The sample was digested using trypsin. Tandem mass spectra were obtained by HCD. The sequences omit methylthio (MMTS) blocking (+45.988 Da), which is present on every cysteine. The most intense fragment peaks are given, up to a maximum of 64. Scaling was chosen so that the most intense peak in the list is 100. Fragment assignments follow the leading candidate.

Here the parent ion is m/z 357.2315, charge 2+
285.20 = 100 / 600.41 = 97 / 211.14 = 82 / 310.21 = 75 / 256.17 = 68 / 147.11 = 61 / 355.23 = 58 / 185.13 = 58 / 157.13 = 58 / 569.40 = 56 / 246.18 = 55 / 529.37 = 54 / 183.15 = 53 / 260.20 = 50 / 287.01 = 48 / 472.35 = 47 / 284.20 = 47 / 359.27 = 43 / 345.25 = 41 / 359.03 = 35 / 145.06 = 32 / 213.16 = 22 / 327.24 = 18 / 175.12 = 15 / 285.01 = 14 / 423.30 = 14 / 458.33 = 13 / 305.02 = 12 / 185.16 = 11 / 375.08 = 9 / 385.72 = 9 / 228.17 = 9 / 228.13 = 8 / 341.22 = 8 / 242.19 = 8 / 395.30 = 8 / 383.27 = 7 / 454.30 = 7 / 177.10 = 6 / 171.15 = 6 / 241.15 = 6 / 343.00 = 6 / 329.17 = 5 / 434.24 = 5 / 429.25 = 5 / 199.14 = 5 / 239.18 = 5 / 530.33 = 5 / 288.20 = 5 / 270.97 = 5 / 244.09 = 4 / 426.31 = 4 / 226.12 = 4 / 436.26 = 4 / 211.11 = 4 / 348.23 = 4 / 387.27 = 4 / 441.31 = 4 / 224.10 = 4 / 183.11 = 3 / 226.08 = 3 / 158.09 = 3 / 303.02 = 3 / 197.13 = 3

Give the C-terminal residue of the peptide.
Lysine, symbol K.

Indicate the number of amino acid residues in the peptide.
Peptide length = 7 residues.

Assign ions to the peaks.
y1 = 147.11, y2 = 260.20, y3 = 359.27, y4 = 472.35, y5 = 569.40, y5^2 = 285.20, b2 = 145.06, y2-18 = 242.19, b3-18 = 224.10, b5-18 = 436.26, precursor-18^2 = 348.23, int PLV = 310.21, int PLVL = 423.30

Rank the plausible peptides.
GSPLVLK (almost certain, 98%)

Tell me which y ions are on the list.
y1, y2, y3, y4 and y5.